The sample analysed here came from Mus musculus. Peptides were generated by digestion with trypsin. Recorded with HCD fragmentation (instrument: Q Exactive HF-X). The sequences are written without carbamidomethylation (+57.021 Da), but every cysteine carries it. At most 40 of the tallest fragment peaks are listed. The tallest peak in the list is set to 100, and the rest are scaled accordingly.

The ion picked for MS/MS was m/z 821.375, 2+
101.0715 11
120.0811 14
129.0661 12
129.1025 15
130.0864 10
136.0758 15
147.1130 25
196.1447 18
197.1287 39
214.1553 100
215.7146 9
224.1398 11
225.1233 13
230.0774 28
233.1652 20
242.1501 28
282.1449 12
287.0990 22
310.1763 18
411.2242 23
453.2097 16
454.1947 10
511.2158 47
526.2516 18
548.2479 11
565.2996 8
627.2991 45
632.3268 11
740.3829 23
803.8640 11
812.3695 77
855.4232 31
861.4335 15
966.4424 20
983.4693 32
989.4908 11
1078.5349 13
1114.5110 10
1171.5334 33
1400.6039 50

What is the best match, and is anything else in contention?
QIGGDGMQDITDTYK
Confidence: 99%

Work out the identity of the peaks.
101.0715: a1
129.1025: y1-H2O
130.0864: y1-NH3
136.0758: Imm-Y
147.1130: y1
214.1553: a2
224.1398: b2-H2O
225.1233: b2-NH3
230.0774: GGD internal
242.1501: b2
282.1449: b3-NH3
287.0990: GGDG internal
310.1763: y2
411.2242: y3
453.2097: b5-H2O
454.1947: b5-NH3
511.2158: b6-NH3
526.2516: y4
627.2991: y5
740.3829: y6
812.3695: parent-H2O++
966.4424: y8-NH3
983.4693: y8
1114.5110: y9
1171.5334: y10
1400.6039: y13

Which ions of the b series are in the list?
b2.

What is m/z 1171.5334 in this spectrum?
m/z 1171.5334 = y10; the last 10 residues (GMQDITDTYK), charge 1+.

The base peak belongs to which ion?
m/z 214.1553 corresponds to a2, i.e. the first 2 residues (QI), charge 1+, minus CO.

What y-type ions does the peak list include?
y1, y2, y3, y4, y5, y6, y8, y9, y10 and y13.